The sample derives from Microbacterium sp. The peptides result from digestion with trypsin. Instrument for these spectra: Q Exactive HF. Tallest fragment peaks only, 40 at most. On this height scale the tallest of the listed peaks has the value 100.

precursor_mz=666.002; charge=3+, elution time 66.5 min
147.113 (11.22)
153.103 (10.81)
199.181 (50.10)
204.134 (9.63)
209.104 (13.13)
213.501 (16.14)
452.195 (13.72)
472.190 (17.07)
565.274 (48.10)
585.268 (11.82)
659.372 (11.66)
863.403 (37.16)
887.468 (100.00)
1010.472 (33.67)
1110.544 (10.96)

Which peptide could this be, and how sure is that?
AHQDLPSGGFVPMENIVGK
Est. probability: 99%

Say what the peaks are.
y1 = 147.11, y2 = 204.13, y6 = 659.37, y8 = 887.47, b2 = 209.10, b5 = 565.27, b9 = 863.40, b10 = 1010.47, int(PMEN) = 472.19, int(PMENI) = 585.27

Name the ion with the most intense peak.
Ion: y8. m/z: 887.468. Corresponds to the last 8 residues (PMENIVGK), charge 1+.

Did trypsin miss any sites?
No missed cleavages.

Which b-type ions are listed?
b2, b5, b9 and b10.